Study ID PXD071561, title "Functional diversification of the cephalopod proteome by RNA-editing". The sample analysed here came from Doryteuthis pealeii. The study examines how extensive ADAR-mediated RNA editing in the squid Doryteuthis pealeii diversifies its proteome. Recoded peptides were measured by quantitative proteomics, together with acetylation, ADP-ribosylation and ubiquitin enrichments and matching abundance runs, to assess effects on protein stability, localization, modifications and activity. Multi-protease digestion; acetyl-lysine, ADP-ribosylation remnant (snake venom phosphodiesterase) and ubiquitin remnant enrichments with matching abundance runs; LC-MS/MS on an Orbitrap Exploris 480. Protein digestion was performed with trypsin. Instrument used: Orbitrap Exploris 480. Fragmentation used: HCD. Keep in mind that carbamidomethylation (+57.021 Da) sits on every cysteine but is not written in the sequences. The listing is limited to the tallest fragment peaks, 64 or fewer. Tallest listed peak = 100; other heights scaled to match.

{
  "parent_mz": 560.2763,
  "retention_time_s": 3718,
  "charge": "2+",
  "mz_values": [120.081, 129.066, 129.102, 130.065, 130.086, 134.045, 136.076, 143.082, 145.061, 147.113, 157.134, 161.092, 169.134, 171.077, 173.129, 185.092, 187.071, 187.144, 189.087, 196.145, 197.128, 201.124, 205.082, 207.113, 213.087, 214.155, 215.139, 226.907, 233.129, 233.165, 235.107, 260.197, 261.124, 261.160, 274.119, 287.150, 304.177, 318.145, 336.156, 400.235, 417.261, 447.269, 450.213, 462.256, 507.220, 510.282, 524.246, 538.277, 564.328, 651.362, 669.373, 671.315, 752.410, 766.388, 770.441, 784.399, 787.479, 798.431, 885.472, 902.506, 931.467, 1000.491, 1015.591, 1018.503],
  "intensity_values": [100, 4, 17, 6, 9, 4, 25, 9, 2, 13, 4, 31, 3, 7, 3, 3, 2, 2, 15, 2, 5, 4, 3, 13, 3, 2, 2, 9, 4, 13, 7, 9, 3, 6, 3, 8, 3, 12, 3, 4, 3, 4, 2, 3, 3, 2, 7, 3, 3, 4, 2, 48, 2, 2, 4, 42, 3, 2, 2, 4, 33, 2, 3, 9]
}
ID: TSFLFRYAD - 99%
Molecular formula: C53H74N12O15; Intensity explained: 70%; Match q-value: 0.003; Neutral mass: 1118.538 Da; Order not fixed by the main ion series: none
Labelled peaks:
120.081: imm F
134.045: y(1)
136.076: imm Y
161.092: a(2)
171.077: b(2)-H2O
187.071: y(2)-H2O
189.087: b(2)
205.082: y(2)
207.113: internal-SF-CO
233.165: internal-FL-CO
235.107: internal-SF
261.160: internal-FL
304.177: internal-FR
318.145: b(3)-H2O
336.156: b(3)
417.261: internal-LFR
507.220: y(4)-NH3
524.246: y(4)
538.277: internal-FRYA
564.328: internal-FLFR
671.315: y(5)
752.410: b(6)
766.388: y(6)-H2O
784.399: y(6)
931.467: y(7)
1000.491: y(8)-H2O
1018.503: y(8)